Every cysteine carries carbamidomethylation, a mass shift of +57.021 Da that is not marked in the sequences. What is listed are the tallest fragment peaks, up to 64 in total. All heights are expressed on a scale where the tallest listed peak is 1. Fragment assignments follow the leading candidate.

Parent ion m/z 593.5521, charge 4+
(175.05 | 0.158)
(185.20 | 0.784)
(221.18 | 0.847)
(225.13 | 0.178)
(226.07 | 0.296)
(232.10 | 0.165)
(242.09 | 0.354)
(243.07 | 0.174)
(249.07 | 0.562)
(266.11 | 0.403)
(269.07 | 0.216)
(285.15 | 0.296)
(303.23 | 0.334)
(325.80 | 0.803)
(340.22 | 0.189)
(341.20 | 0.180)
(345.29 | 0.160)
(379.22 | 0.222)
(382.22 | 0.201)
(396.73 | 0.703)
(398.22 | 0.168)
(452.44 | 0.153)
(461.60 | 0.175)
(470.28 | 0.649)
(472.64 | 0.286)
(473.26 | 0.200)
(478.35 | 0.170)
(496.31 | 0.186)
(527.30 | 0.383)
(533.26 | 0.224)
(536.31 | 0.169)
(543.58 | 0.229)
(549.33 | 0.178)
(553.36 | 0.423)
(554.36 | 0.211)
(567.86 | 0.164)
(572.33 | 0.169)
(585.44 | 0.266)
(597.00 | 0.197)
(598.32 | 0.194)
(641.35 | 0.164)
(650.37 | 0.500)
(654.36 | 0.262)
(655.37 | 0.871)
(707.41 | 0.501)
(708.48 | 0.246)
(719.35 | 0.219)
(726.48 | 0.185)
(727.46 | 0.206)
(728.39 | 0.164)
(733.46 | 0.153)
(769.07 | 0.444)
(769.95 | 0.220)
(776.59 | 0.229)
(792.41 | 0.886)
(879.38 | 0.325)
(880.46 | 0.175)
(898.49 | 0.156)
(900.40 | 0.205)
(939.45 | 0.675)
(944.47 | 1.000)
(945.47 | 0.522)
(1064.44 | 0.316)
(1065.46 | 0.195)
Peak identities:
a2	185.20
y6^2+	325.80
y3	382.22
b4	478.35
y4	496.31
y5-NH3	536.31
y5	553.36
b5	641.35
y6	650.37
y7	707.41
y7 iso1	708.48
b13^2+	776.59
b7	898.49
Candidate: VLQHYQESDK[+8.0142]GEELGPGNVQK[+8.0142] (confidence 99%)
Formula: C89[13C]12H159N25[15N]4O36; Monoisotopic mass: 2370.1787 Da; Share of listed intensity explained: 22%; Bond coverage: 9 of 20; Protein's organism: Homo sapiens

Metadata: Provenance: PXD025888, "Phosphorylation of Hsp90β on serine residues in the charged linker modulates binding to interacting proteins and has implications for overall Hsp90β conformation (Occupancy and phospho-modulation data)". Derived from Homo sapiens. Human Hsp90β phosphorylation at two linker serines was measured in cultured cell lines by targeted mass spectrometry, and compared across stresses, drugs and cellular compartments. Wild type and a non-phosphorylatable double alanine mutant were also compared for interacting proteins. Instrument | Orbitrap Fusion. Fragments were measured at unit resolution, so match them within 0.5 m/z.